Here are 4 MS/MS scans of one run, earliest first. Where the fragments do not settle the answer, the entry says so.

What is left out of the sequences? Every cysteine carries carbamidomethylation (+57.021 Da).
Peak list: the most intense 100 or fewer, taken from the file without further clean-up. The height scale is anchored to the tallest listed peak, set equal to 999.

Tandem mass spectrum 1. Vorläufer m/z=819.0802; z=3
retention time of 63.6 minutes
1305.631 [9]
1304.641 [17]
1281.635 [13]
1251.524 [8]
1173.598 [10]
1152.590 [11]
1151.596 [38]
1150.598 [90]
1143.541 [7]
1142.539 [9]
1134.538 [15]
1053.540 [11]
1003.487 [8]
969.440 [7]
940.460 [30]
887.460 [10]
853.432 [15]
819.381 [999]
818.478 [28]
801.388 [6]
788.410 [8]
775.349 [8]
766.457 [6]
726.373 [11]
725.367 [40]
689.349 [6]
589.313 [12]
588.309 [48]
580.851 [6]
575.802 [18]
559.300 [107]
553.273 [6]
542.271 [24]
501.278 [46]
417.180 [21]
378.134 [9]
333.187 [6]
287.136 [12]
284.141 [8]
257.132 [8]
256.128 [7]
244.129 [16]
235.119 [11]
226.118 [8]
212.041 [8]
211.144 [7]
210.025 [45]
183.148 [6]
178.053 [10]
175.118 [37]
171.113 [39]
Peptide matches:
* VAMDKKDVSAQMPLSQHSPAASR as its M+1 isotope | 99%
Order not shown by the fragments: V1-A2, M3-D4, K5-V8, S9-Q11, P19-A20, A21-S22
Fragment assignments: 175.118 (y(1)); 333.187 (y(3)); 501.278 (y(5)); 588.309 (y(6)); 725.367 (y(7)); 853.432 (y(8)); 940.460 (y(9)); 1053.540 (y(10)); 1150.598 (y(11)); 575.802 (y(11)^2); 1281.635 (y(12)); 171.113 (b(2)); 417.180 (b(4)); 887.460 (b(8)); 1173.598 (b(11)); 1304.641 (b(12)); 284.141 (b(3)-18); 183.148 (int PL-28); 211.144 (int PL); 244.129 (int DK); 256.128 (int SPA); 287.136 (int SAQ); 589.313 (y(6) iso1); 726.373 (y(7) iso1); 1151.596 (y(11) iso1); 1152.590 (y(11) iso2)

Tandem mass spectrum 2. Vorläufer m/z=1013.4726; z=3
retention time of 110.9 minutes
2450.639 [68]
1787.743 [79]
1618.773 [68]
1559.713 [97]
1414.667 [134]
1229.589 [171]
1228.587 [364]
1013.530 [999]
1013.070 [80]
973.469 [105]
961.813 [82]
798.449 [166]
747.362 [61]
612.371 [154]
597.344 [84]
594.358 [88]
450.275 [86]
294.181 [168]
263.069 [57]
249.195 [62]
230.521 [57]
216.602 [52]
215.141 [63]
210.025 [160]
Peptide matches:
* LEAGRDTQLKHTEMYDGYTDDFGVFK as its M+2 isotope | 60%
Fragment assignments: 294.181 (y(2)); 450.275 (y(4)); 597.344 (y(5)); 1787.743 (y(15)); 973.469 (b(17)^2); 215.141 (a(2))

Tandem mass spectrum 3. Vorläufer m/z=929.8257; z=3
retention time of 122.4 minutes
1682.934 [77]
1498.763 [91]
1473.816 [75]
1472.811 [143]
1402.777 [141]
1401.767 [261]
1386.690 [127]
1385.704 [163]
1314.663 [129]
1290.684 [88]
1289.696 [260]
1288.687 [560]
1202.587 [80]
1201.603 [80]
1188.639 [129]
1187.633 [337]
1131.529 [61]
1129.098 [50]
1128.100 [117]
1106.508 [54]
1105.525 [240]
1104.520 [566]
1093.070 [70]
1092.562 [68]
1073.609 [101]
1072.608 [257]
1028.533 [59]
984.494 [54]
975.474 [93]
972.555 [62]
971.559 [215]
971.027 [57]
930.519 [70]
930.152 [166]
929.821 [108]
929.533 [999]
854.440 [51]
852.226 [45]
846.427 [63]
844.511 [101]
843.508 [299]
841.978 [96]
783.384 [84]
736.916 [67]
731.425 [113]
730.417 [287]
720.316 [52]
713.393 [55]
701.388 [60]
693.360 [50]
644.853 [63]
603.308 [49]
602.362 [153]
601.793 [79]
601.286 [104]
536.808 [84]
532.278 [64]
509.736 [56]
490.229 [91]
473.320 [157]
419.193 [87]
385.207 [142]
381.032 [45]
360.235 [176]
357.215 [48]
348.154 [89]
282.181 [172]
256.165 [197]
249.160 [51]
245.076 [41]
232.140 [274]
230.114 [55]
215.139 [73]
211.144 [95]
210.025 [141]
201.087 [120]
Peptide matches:
* AIAEFAKDEEPLALTDTQLQELKGR as its M+1 isotope | 99%
Order not shown by the fragments: A1-A3, G24-R25
Fragment assignments: 232.140 (y(2)); 360.235 (y(3)); 473.320 (y(4)); 602.362 (y(5)); 730.417 (y(6)); 843.508 (y(7)); 971.559 (y(8)); 1072.608 (y(9)); 536.808 (y(9)^2); 1187.633 (y(10)); 1288.687 (y(11)); 644.853 (y(11)^2); 1401.767 (y(12)); 701.388 (y(12)^2); 1472.811 (y(13)); 736.916 (y(13)^2); 1682.934 (y(15)); 841.978 (y(15)^2); 971.027 (y(17)^2); 1028.533 (y(18)^2); 1092.562 (y(19)^2); 1128.100 (y(20)^2); 256.165 (b(3)); 385.207 (b(4)); 532.278 (b(5)); 603.308 (b(6)); 846.427 (b(8)); 975.474 (b(9)); 1104.520 (b(10)); 601.286 (b(11)^2); 1314.663 (b(12)); 1385.704 (b(13)); 693.360 (b(13)^2); 1498.763 (b(14)); 713.393 (b(7)-18); 357.215 (a(4)); 201.087 (int AE); 211.144 (int PL); 215.139 (int LT); 230.114 (int TQ); 245.076 (int DE); 282.181 (int PLA); 348.154 (int AEF); 419.193 (int AEFA); 601.793 (b(11)^2 iso1); 731.425 (y(6) iso1); 844.511 (y(7) iso1); 972.555 (y(8) iso1); 1073.609 (y(9) iso1); 1093.070 (y(19)^2 iso1); 1105.525 (b(10) iso1); 1188.639 (y(10) iso1); 1289.696 (y(11) iso1); 1402.777 (y(12) iso1); 1473.816 (y(13) iso1)

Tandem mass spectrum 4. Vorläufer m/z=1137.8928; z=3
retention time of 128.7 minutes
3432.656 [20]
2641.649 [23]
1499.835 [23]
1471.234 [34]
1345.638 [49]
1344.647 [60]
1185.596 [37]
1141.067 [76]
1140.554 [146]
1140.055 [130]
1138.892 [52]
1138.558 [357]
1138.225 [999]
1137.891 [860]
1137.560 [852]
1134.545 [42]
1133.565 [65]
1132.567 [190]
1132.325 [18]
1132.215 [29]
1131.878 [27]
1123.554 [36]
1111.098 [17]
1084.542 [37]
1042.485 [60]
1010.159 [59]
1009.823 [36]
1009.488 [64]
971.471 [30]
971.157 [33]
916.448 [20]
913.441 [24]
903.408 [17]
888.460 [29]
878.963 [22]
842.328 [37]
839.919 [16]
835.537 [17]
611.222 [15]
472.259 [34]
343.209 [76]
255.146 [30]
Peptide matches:
* LGVDDRQEEYRGLSFTVTPDAPYSLEEAPR as its M+1 isotope | 60%
Fragment assignments: 343.209 (y(3)); 1132.567 (y(10)); 1344.647 (y(12)); 913.441 (b(8)); 1042.485 (b(9)); 1140.055 (b(20)^2); 255.146 (y(2)-17); 1131.878 (precursor-17^3); 1137.560 (precursor^3); 1132.215 (precursor-17^3 iso1); 1133.565 (y(10) iso1); 1137.891 (precursor^3 iso1); 1138.225 (precursor^3 iso2); 1138.558 (precursor^3 iso3); 1140.554 (b(20)^2 iso1)

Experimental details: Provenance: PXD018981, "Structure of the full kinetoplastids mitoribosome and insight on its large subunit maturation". Species listed for the study: Leishmania tarentolae and Trypanosoma cruzi cruzi. Protease for the digest: trypsin. Fragmentation by HCD; spectra measured on Q Exactive.